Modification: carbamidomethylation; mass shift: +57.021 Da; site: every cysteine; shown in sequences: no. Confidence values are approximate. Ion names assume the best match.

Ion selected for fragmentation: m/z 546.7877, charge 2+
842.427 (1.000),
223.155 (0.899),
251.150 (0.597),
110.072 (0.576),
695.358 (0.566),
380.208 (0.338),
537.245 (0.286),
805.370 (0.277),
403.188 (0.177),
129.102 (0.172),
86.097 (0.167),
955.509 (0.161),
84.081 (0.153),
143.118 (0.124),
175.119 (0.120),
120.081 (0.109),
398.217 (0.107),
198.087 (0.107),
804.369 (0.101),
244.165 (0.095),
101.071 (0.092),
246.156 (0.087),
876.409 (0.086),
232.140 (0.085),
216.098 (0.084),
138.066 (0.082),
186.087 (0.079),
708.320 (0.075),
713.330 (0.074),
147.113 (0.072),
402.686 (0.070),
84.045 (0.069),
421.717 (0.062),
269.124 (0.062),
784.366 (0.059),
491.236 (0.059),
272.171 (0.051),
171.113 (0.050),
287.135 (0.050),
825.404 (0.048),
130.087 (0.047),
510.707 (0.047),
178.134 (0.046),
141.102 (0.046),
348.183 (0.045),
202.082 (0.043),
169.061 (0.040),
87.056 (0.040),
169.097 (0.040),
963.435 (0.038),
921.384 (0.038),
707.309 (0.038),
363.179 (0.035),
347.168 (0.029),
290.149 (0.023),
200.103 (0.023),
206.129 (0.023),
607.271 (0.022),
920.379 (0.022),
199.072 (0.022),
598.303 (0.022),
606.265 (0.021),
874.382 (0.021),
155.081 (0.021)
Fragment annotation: 175.12 (y1), 232.14 (y2), 598.30 (y5), 695.36 (y6), 348.18 (y6^2+), 842.43 (y7), 421.72 (y7^2+), 955.51 (y8), 251.15 (b2), 398.22 (b3), 825.40 (y7-NH3), 380.21 (b3-H2O), 223.16 (a2), 186.09 (int. QG), 84.05 (imm(Q-NH3)), 86.10 (imm(L/I)), 101.07 (imm(Q)), 110.07 (imm(H)), 120.08 (imm(F))
Peptide matches:
1) HIFPTHQGR 0.99
Molecular formula: C49H73N17O12 | Theoretical neutral mass: 1091.5625 Da | Matched intensity: 62% | Bond coverage: 6 of 8 | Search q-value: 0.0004 | Measured neutral mass: 1091.561 Da | Order taken from the database: T5-Q7

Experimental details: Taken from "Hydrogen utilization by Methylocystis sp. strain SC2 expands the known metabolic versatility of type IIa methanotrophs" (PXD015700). Sample: Methylocystis hydrogenophila. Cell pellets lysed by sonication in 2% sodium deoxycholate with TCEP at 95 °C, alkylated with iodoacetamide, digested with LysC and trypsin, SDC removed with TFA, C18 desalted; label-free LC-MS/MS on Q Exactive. The digest was prepared with trypsin. These spectra were measured on Q Exactive.